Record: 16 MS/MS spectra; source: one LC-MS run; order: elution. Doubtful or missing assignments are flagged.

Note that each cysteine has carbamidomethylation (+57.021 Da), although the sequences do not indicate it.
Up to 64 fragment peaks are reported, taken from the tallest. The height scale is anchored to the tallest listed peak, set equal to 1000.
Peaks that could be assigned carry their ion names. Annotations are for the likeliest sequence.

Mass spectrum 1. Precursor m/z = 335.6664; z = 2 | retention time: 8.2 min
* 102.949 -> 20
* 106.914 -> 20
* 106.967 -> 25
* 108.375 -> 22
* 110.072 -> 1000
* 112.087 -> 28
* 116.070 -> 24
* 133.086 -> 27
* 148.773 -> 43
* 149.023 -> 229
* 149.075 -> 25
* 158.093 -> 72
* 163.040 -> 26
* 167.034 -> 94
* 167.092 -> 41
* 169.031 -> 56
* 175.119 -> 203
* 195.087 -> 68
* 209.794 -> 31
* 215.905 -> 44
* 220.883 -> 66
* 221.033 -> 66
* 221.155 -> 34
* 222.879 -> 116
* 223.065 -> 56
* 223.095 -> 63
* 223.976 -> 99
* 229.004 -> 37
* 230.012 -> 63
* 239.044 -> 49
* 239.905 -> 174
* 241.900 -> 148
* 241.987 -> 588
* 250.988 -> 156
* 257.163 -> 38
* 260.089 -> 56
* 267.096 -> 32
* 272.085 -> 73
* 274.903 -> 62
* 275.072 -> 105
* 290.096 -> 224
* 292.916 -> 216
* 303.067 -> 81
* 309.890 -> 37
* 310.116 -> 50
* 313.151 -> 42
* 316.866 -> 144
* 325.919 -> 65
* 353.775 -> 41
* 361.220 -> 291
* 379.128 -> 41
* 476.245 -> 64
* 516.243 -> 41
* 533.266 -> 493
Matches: not identified

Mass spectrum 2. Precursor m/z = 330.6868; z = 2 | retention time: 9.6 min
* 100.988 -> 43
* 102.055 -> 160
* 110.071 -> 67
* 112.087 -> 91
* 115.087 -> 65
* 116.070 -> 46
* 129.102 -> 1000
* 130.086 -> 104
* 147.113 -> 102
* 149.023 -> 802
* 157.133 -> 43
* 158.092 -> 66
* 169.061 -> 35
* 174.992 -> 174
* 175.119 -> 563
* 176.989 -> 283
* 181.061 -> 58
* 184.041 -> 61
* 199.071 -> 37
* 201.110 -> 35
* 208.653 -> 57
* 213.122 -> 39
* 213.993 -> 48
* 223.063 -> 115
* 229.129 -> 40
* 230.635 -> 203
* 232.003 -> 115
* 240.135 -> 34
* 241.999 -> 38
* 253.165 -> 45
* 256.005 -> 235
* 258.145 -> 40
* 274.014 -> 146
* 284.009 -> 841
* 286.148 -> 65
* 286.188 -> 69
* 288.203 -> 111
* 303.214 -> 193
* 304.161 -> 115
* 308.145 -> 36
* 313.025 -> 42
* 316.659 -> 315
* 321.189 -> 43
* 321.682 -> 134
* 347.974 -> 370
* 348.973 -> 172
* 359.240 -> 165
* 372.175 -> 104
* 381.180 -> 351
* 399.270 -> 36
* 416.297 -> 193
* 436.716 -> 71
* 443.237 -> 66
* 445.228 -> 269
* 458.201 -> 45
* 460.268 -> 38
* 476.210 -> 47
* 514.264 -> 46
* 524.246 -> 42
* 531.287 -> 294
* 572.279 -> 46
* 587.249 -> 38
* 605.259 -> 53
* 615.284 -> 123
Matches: unidentified

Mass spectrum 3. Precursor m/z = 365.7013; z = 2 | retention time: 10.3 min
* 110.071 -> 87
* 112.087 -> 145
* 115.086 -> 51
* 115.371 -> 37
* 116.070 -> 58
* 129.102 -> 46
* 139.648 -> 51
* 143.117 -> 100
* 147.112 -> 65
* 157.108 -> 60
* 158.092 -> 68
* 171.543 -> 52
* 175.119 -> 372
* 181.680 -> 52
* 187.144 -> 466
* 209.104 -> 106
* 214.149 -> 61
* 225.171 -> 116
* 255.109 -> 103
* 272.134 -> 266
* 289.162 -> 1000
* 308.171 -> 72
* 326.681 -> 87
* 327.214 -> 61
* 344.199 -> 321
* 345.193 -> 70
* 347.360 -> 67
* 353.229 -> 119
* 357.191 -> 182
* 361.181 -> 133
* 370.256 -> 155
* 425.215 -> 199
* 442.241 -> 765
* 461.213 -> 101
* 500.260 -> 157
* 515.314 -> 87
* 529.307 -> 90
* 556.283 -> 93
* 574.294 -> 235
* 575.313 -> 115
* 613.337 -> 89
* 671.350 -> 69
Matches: no reliable match

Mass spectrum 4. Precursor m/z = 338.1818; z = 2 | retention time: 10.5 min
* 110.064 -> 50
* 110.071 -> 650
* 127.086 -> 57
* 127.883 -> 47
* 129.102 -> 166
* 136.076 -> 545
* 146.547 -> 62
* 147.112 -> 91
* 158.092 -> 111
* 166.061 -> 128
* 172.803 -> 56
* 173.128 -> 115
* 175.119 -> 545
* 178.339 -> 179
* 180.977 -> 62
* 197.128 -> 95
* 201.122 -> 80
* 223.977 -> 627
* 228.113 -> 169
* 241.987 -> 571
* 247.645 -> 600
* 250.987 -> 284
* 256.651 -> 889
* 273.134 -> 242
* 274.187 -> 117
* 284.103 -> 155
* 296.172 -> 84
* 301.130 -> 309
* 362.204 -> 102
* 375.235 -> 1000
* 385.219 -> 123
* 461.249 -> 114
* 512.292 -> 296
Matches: unassigned

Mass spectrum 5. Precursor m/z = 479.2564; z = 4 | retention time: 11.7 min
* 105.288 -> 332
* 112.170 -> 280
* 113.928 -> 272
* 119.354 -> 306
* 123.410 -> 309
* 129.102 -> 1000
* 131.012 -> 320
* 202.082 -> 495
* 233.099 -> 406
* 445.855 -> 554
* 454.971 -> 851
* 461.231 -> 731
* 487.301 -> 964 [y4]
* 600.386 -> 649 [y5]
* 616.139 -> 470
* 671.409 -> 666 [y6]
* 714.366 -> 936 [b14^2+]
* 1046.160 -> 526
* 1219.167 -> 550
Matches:
* VSTAKPSNDQNTAISKPR [60%]
* another sequence or form [40%]

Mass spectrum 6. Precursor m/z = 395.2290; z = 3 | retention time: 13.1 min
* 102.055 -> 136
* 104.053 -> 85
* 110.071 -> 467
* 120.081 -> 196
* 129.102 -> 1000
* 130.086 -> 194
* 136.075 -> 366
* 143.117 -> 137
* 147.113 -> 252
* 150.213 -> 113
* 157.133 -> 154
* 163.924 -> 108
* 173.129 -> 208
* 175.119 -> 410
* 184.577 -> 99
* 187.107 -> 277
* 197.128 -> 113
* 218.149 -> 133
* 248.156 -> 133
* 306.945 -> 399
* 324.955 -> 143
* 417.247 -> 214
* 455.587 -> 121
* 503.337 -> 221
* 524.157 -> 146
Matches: not identified

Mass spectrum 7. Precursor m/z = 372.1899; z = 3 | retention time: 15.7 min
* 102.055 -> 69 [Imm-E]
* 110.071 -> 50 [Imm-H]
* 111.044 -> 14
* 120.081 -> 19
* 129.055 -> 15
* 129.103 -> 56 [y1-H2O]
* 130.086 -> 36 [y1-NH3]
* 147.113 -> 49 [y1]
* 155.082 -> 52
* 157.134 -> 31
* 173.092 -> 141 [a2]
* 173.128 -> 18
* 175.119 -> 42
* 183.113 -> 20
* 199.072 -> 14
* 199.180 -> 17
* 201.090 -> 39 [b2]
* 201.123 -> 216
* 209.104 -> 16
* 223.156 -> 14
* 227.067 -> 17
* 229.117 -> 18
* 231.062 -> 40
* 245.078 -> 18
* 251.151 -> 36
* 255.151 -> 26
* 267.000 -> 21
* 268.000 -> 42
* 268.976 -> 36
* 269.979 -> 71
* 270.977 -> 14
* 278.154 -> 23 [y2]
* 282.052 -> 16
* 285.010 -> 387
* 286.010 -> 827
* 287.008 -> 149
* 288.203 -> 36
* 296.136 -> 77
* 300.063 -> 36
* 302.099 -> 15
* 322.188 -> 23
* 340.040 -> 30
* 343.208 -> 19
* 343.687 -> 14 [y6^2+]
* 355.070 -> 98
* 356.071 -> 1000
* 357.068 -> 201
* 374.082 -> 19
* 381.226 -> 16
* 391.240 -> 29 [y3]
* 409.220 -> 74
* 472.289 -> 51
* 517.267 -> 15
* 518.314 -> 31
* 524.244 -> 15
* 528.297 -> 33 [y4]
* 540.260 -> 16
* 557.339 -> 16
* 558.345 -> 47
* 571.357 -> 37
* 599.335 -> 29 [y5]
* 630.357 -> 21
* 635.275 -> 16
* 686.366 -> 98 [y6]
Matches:
* AEDLSAHLMK [90%]

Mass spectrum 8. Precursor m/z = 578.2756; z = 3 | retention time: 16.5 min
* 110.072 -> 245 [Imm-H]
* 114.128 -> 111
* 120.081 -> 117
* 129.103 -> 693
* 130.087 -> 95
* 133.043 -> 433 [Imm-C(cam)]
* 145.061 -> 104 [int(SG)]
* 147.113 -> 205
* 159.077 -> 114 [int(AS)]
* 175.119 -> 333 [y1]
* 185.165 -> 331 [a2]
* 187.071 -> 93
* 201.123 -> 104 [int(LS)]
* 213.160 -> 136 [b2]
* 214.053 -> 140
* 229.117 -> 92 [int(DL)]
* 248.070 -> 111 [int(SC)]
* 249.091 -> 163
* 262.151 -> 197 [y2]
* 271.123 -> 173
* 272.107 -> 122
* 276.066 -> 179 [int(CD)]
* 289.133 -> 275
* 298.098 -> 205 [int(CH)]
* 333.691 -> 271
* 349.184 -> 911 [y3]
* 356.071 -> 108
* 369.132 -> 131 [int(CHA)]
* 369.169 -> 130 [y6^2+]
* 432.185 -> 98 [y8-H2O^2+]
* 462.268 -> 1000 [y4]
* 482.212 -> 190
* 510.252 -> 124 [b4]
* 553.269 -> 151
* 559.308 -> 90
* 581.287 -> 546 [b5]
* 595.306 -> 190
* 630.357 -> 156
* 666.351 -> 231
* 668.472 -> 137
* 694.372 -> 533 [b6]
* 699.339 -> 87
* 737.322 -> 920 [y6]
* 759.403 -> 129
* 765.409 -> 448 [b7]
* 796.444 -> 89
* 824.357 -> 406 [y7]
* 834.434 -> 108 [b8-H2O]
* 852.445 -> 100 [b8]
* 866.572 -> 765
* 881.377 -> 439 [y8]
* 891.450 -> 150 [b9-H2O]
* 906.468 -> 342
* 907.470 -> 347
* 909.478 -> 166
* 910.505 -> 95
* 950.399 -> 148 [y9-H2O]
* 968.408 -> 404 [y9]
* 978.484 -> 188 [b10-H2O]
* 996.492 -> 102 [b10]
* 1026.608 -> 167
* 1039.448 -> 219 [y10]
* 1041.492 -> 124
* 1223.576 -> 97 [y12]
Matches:
* VLCHALASGSCDLSSR [99%]
Probable second peptide in the scan: KCPTPVLLVK/2 at m/z 577.85, with y1 147.11, b2 289.13, y6 668.47, b7 796.44, y8 866.57, y9 1026.61

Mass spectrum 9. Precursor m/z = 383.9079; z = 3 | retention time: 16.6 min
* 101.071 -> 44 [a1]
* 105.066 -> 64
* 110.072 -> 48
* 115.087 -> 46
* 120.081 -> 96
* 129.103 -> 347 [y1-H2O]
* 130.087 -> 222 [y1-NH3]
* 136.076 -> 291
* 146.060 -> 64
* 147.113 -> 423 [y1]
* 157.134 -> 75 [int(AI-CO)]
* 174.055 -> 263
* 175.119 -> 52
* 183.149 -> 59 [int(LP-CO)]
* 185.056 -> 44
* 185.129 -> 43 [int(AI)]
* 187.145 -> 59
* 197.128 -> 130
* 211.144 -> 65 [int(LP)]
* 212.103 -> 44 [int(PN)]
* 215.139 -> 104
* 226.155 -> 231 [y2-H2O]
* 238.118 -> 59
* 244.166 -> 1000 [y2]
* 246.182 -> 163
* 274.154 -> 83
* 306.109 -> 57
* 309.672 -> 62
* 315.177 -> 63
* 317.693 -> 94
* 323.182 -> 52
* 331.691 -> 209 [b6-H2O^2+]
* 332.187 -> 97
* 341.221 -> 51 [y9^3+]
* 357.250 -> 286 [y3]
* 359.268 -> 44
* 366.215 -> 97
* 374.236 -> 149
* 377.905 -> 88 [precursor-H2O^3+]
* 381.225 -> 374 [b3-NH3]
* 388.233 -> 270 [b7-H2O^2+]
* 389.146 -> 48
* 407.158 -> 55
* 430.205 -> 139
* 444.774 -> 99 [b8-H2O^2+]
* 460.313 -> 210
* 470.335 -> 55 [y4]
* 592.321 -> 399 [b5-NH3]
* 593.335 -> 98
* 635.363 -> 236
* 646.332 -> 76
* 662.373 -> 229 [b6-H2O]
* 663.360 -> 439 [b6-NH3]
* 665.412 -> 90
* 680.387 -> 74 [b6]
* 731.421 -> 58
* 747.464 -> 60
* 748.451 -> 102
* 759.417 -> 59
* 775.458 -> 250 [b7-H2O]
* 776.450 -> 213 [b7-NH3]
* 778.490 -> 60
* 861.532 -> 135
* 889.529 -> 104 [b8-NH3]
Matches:
* QLRPNAILPK [90%]

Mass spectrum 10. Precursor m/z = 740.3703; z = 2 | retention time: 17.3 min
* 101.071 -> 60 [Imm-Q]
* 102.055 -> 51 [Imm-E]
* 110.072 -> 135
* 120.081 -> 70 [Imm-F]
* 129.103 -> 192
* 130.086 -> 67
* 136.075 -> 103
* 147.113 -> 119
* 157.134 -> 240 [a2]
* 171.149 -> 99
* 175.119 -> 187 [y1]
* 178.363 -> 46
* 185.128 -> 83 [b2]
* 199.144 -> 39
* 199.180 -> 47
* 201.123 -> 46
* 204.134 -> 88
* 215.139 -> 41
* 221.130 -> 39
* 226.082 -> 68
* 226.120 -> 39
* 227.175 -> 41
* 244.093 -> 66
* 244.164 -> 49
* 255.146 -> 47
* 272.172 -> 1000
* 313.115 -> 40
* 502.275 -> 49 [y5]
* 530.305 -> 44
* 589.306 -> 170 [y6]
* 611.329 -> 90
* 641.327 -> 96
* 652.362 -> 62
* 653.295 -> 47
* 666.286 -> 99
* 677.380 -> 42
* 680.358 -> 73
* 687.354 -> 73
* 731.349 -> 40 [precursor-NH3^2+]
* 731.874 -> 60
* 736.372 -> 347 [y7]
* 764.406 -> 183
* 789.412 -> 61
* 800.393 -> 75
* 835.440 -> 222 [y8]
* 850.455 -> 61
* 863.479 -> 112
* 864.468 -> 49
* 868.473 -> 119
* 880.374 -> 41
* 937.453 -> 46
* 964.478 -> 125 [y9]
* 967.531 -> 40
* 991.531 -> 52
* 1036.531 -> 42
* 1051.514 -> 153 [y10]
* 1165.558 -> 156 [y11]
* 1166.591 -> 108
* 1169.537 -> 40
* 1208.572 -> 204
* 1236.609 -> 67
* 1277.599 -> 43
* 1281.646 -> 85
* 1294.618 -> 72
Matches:
* AIENSEVFSAQAGR isolated at M+1 [90%]

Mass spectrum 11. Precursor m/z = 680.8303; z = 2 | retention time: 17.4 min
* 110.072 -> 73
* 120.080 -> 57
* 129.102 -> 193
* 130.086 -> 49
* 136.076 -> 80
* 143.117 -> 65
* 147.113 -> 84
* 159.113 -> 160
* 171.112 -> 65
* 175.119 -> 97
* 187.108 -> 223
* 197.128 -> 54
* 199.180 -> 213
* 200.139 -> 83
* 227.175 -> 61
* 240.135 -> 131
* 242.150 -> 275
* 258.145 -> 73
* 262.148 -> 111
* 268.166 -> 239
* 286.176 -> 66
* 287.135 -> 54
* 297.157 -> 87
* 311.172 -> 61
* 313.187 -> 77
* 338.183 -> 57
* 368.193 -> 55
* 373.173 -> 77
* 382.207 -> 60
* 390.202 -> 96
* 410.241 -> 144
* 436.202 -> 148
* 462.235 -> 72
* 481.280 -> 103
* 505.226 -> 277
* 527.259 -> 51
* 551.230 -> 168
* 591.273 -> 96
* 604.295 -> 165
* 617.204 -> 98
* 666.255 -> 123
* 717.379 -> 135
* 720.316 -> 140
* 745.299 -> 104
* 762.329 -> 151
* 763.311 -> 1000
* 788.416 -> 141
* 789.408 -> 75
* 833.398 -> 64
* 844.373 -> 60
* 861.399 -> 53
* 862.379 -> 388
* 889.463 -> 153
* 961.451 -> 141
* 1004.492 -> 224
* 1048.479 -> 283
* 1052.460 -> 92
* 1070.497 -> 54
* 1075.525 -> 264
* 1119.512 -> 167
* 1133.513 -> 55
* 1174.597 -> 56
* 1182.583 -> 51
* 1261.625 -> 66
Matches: no reliable match
Seems to contain ions of: VSVADTALVDQDK/2 at m/z 680.85, with y1 147.11, b2 187.11, b3 286.18, y4 505.23, y5 604.30, y6 717.38, y7 788.42, y8 889.46, y9 1004.49, y10 1075.53, y11 1174.60, y12 1261.63

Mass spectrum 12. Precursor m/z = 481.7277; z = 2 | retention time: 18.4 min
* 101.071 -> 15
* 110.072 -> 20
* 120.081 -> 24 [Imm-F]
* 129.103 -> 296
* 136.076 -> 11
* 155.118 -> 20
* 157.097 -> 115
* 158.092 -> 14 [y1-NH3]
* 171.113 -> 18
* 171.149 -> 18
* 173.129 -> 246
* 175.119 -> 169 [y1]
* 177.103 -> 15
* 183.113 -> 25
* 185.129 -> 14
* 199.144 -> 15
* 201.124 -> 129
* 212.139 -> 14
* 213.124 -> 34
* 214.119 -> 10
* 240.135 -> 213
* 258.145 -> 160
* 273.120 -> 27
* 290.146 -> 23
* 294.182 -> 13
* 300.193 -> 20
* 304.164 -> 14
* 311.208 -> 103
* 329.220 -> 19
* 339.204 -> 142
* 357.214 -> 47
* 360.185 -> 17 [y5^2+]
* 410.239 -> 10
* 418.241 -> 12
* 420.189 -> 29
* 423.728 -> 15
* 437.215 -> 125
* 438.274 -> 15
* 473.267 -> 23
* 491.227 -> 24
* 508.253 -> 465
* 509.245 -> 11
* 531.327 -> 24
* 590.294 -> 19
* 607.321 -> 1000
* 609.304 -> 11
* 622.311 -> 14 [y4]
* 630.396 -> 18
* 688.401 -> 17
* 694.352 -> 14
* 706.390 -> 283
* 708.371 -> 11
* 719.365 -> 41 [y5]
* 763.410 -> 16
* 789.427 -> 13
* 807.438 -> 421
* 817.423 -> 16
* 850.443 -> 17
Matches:
* ENPNFWR [40%]
* another sequence or form [60%]
Probable second peptide in the scan: GVTVVAFDR/2 at m/z 482.27, with b2 157.10, b3 258.15, y2 290.15, b4 357.21, y3 437.22, y4 508.25, y5 607.32, y6 706.39, y7 807.44

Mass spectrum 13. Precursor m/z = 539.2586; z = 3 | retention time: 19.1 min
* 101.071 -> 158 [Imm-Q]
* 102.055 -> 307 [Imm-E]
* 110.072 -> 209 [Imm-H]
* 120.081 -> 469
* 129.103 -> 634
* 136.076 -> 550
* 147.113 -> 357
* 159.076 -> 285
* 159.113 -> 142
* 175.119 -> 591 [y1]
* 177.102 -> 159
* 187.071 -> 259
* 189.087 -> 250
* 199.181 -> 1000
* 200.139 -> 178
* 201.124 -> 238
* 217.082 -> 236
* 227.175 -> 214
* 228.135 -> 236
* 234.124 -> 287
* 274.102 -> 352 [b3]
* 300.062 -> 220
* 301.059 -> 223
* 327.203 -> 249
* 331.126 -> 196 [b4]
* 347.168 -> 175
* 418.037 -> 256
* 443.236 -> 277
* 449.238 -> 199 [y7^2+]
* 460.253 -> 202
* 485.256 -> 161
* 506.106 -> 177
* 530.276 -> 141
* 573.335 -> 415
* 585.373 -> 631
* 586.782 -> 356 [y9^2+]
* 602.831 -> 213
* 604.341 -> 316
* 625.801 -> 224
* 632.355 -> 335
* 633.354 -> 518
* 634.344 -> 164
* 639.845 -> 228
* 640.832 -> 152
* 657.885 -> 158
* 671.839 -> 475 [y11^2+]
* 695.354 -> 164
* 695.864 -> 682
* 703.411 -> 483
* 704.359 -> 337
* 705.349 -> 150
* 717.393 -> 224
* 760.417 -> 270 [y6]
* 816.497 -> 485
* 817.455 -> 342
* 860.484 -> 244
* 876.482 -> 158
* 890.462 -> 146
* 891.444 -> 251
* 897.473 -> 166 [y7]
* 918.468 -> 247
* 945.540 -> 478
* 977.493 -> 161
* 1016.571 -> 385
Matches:
* GSEGLM(+15.99)QHWAQLSR [90%]
Probable second peptide in the scan: LIDASTAEIVETAKR/3 at m/z 539.63, with b2 227.18, y5 604.34, y6 703.41, y7 816.50, y8 945.54, y9 1016.57

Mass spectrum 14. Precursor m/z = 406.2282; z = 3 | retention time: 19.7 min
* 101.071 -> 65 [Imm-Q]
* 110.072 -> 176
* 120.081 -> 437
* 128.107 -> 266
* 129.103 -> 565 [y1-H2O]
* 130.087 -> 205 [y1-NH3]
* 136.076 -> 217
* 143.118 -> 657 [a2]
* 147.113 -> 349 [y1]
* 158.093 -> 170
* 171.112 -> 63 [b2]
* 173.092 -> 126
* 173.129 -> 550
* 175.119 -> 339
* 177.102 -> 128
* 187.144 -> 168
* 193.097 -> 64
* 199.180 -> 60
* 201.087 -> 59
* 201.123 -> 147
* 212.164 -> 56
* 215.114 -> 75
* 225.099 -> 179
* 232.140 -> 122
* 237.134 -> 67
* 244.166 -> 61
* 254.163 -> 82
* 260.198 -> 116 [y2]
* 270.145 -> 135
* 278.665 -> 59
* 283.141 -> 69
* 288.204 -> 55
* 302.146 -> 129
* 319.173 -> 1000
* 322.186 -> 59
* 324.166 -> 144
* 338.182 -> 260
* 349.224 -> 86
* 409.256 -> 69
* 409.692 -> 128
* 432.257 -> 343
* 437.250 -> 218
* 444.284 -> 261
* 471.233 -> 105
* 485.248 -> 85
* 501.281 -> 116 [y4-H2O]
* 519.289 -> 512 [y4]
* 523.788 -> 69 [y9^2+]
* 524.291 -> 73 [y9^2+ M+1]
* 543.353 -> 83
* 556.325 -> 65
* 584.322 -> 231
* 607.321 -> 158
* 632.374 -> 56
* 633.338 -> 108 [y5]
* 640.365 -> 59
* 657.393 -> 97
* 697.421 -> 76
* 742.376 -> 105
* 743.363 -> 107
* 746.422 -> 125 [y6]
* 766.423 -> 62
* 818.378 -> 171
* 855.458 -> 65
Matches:
* GIGDKINQMIK [99%]
Probable second peptide in the scan: ISHVFLSISGR/3 at m/z 405.90, with y1 175.12, b2 201.12, y2 232.14, y3 319.17, b3 338.18, y4 432.26, b4 437.25, b5 584.32, y6 632.37

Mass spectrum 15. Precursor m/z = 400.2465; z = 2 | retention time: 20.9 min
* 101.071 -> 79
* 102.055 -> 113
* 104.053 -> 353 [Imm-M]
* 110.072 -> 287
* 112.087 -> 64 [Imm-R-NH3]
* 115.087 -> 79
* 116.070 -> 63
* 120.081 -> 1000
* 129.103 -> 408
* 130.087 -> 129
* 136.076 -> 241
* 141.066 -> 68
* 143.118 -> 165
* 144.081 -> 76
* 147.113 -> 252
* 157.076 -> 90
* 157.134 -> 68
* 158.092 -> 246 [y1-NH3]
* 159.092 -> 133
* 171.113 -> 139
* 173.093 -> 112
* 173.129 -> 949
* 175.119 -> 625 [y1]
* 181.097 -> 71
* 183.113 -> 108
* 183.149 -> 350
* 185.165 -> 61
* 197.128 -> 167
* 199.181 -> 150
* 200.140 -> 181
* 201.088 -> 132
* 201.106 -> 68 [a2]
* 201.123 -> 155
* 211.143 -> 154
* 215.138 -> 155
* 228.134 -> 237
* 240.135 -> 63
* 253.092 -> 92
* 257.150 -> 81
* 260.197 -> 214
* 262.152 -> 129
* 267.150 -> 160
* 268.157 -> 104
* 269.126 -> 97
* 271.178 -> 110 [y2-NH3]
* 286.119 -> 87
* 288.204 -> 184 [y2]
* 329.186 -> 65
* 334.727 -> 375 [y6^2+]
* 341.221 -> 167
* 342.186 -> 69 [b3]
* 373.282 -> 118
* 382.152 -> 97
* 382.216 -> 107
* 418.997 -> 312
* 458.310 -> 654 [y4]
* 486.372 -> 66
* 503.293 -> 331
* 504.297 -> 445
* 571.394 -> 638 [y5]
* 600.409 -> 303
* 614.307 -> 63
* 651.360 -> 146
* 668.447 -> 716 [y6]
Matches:
* MPLGLIR [75%]
* another sequence or form [25%]

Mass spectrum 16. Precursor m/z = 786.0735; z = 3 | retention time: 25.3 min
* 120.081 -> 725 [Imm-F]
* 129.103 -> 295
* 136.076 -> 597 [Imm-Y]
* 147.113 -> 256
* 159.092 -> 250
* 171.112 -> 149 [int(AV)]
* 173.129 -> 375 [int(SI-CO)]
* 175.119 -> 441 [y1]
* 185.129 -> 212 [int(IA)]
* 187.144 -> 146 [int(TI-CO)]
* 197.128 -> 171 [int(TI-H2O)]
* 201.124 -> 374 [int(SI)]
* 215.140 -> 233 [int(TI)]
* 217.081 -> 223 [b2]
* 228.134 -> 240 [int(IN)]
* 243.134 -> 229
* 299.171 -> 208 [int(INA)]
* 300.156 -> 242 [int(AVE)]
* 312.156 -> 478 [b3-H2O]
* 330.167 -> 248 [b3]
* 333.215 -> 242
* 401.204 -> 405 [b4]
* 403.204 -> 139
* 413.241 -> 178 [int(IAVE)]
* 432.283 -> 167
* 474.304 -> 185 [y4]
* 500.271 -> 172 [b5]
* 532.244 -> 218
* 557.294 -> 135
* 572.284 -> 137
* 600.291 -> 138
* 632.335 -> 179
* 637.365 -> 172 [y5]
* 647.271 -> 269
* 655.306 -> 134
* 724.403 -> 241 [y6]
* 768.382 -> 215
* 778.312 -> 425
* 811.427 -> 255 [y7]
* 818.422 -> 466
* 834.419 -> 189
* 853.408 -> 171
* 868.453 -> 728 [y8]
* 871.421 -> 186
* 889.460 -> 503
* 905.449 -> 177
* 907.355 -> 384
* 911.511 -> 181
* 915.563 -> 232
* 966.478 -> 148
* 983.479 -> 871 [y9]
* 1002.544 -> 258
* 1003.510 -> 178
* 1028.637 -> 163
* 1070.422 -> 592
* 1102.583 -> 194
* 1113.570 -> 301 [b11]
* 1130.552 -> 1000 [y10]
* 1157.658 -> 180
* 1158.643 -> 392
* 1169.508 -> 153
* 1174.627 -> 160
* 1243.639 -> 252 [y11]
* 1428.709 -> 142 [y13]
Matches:
* DTIAVESVINALFDGSSYSIVR [99%]
Probable second peptide in the scan: ADGWAVGFNLGTVYEMDENNR/3 at m/z 786.69, with y3 403.20, y5 647.27, y6 778.31, y7 907.36, y8 1070.42

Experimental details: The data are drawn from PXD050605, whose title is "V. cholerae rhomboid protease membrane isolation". Biological source: Vibrio cholerae O1 biovar El Tor str. N16961. Sample conditions: strain: N16961; material: membrane fraction; fraction: gel band 10. Peptides were generated by digestion with trypsin. The instrument in this experiment was Orbitrap Fusion Lumos.